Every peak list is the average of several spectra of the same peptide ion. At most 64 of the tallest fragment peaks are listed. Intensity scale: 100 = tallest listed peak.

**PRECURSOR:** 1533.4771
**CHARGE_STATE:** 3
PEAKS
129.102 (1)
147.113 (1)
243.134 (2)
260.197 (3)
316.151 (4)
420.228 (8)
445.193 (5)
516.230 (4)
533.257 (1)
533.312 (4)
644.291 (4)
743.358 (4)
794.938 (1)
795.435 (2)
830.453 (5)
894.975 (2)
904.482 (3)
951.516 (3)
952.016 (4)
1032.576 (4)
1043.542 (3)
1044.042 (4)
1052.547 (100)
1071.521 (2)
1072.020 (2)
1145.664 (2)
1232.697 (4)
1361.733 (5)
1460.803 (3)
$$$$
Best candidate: QLVESDINGLRRILDELTLC[Carbamidomethyl]RSDLEAQVESLKEELLC[Carbamidomethyl]LK
P(correct): 90%
Modifications: carbamidomethylation on C20 and carbamidomethylation on C37
Elemental formula: C196H337N55O67S2
Theoretical neutral mass: 4597.4095 Da
Cleavages seen: 15 of 38
Protein: Keratin, type I cuticular Ha3-I (KRT33A, O76009)
Protein's organism: Homo sapiens
Order not shown by the fragments: Q1-R21, S22-D23, E33-L35
Marked peaks: y1 147.113, y2 260.197, y3 420.228, y4 533.312, y7 904.482, y8 1032.576, y9 1145.664, y10 1232.697, y11 1361.733, y12 1460.803, y13²⁺ 794.938, y14²⁺ 830.453, y15²⁺ 894.975, y16²⁺ 951.516, y18²⁺ 1052.547, y1-H2O 129.102, y18-H2O²⁺ 1043.542, y18-NH3²⁺ 1044.042, internal EL 243.134, internal VES 316.151, internal ESDI 445.193, y13²⁺ isotope 795.435, y16²⁺ isotope 952.016

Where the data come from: organism=Homo sapiens. Peptide fragmentation: HCD.